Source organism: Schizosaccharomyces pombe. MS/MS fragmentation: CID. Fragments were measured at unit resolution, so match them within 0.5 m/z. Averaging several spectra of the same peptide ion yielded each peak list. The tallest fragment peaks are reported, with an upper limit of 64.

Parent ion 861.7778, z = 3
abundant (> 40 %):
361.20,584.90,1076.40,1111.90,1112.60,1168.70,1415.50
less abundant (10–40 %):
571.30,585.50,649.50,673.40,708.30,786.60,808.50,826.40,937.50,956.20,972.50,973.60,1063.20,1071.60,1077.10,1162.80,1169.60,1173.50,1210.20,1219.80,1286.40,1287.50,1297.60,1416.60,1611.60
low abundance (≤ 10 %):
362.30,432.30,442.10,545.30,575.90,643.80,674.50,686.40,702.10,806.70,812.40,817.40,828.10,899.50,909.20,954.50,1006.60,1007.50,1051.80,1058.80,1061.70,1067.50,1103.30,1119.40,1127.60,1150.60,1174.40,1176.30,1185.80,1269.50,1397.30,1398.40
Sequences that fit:
1. TNLLEDEQDDIEPVWLQLATLK (prob. 99%)
Monoisotopic mass: 2582.3116 Da
Matched intensity: 72%
Protein's organism: Schizosaccharomyces pombe
Fragment annotation: 1111.90: b19++ | 1168.70: y10+ | 1415.50: b12+ | 1076.40: b18++ | 584.90: y10++ | 361.20: y3+ | 1286.40: b11+ | 786.60: y7+ | 1173.50: b10+ | 972.50: y8+ | 1210.20: b21-H2O++ | 1416.60: b12+ isotope | 1169.60: y10+ isotope | 673.40: y6+ | 1287.50: b11+ isotope | 1071.60: y9+ | 571.30: b5+ | 1162.80: b20++ | 956.20: b16++ | 649.50: y11++ | 973.60: y8+ isotope | 1611.60: b14+ | 1297.60: y11+ | 708.30: b12++ | 643.80: b11++ | 1067.50: b18-H2O++ | 1150.60: y10-H2O+ | 954.50: y8-H2O+ | 1103.30: b19-H2O++ | 899.50: b15++ | 1174.40: b10+ isotope | 432.30: y4+ | 1269.50: b11-NH3+ | 362.30: y3+ isotope | 545.30: y5+ | 1007.50: y17++ | 674.50: y6+ isotope | 442.10: b4+ | 686.40: b6+